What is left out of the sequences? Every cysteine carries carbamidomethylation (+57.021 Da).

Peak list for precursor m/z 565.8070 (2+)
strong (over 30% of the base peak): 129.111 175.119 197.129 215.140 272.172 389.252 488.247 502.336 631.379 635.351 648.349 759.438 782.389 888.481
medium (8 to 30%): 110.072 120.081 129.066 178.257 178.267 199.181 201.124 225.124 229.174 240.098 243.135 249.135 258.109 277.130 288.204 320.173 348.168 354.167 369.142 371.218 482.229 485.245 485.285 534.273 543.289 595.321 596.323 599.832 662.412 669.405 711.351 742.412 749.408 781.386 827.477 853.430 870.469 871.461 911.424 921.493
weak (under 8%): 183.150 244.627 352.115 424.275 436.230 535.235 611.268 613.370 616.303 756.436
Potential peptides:
1) EIEQELTLR: 99%
Modifications: none | Theoretical neutral mass: 1129.5979 Da | Precursor error: +1.4 ppm | Matched intensity: 47% | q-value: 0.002 | Source protein: Anhydro-N-acetylmuramic acid kinase (anmK, Q2K7Z9) | Protein positions: 72-80 | Precursor neutral mass: 1129.599 Da | Order not shown by the fragments: E1-I2
Explained peaks: y(1) at 175.119, a(2) at 215.140, b(2)-H2O at 225.124, internal-EQ-H2O at 240.098, b(2) at 243.135, internal-EQ at 258.109, y(2) at 288.204, b(3)-H2O at 354.167, y(6)-H2O^2 at 371.218, y(3) at 389.252, y(7)-NH3^2 at 436.230, b(4)-H2O at 482.229, y(4) at 502.336, b(5)-H2O at 611.268, y(5)-H2O at 613.370, y(5) at 631.379, y(6)-NH3 at 742.412, y(6) at 759.438, y(7)-H2O at 870.469, y(7)-NH3 at 871.461, y(7) at 888.481

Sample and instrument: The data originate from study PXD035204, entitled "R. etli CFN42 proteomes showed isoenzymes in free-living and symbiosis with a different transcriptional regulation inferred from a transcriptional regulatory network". Sample from Rhizobium etli CFN 42. The sample: strain: CFN42; material: free-living cells; setting: free-living culture; time: 6 h growth; medium: minimal medium with ammonium chloride and succinate. Digested with trypsin. The fragmentation method was HCD, and the measurements were made on LTQ.